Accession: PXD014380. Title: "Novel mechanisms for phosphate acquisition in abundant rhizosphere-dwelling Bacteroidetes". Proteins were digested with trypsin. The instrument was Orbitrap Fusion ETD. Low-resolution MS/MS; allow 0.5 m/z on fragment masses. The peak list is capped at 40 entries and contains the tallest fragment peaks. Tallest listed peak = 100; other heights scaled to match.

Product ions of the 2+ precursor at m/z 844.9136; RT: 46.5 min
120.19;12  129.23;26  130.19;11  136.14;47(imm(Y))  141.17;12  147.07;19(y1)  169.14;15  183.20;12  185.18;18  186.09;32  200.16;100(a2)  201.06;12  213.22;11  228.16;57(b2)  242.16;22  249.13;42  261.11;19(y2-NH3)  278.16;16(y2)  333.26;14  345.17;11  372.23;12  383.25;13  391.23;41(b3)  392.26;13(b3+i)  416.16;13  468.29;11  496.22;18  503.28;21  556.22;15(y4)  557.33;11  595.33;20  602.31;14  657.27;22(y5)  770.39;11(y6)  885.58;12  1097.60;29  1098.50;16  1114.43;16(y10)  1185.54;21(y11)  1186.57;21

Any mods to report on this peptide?
Negative.

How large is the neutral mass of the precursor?
That works out to 1687.813 Da: (m/z − 1.00728) × 2.

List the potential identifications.
1. NIYIAGDTALTYDMK: 99%

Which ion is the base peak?
The peak at m/z 200.16 is the ion a2, which here means the first 2 residues (NI), charge 1+, minus CO.

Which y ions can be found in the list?
y1, y2, y4, y5, y6, y10 and y11.